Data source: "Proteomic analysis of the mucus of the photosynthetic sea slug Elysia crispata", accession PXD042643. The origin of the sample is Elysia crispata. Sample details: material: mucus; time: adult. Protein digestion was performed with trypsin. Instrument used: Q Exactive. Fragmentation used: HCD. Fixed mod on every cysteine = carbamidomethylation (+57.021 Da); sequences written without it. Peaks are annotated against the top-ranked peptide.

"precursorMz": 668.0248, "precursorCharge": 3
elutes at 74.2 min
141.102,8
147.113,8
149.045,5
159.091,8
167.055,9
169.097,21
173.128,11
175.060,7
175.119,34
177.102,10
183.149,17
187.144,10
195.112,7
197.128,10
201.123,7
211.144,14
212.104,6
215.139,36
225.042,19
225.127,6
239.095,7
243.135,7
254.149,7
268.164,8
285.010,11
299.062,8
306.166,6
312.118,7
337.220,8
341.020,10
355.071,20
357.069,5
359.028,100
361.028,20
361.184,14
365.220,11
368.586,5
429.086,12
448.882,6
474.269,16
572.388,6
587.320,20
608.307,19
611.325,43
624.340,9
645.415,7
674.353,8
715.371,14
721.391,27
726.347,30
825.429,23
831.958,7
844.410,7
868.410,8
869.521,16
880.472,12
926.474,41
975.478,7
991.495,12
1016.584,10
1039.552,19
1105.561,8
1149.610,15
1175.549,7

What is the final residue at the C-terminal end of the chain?
Residue: arginine (R).

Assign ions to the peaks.
175.119,y1
215.139,a2
225.127,b2-H2O
243.135,b2
268.164,PAV internal
306.166,y5++
361.184,y3
365.220,PPAV internal
474.269,y4
587.320,y16+++
608.307,PPAVEN internal
611.325,y5
624.340,PAVENL internal
726.347,y6
825.429,y7
831.958,y15++
880.472,y16++
926.474,y8
1039.552,y9

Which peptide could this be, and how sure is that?
ELPPAVENLLTVDHLADR (confidence 0.99)